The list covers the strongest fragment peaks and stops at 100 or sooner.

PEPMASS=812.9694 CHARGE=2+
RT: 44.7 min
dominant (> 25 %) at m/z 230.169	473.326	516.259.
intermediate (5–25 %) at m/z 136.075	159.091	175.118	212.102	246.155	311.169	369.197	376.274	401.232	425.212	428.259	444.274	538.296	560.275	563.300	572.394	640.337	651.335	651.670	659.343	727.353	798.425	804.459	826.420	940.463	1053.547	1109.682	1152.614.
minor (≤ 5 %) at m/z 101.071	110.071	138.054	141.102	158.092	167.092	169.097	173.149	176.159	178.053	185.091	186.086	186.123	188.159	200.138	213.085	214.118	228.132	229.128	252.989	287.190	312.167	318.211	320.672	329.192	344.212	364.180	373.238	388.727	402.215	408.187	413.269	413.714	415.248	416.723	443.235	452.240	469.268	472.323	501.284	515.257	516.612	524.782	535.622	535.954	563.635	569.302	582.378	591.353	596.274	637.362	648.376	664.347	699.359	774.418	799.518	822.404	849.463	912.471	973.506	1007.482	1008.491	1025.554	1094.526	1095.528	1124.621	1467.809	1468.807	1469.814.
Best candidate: [TMT6plex]-GNDPNVNIVPK[TMT6plex] [confident]
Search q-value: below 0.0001
From protein: Protein PRRC2C (Prrc2c, Q3TLH4)
Protein positions: 71-81
Taxon: Mus musculus
Fragment assignments:
mz,ion
185.091,internal-DP-28
186.123,internal-NV-28
200.138,internal-NI-28
212.102,internal-PN
213.085,internal-DP
214.118,internal-NV
228.132,internal-NI
230.169,tag ion
287.190,b1
311.169,internal-PNV
373.238,a2
376.274,y1
401.232,b2
425.212,internal-PNVN
473.326,y2
516.259,b3
538.296,internal-PNVNI
572.394,y3
637.362,internal-PNVNIV
699.359,a5
727.353,b5
798.425,a6
799.518,y5
804.459,prec-17^2
826.420,b6
912.471,a7
940.463,b7
1025.554,a8
1053.547,b8
1109.682,y8
1124.621,a9
1152.614,b9

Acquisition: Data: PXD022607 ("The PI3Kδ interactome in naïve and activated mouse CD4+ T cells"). Organism of origin: Mus musculus. Experimental condition: material: CD4+ T cell blasts; extract: streptavidin affinity purification; mixed: p110δ-AviTag vs control pull-down, unstimulated vs TCR-stimulated. Protease used: trypsin. Peptides were fragmented with HCD and the spectra were recorded on Q Exactive Plus.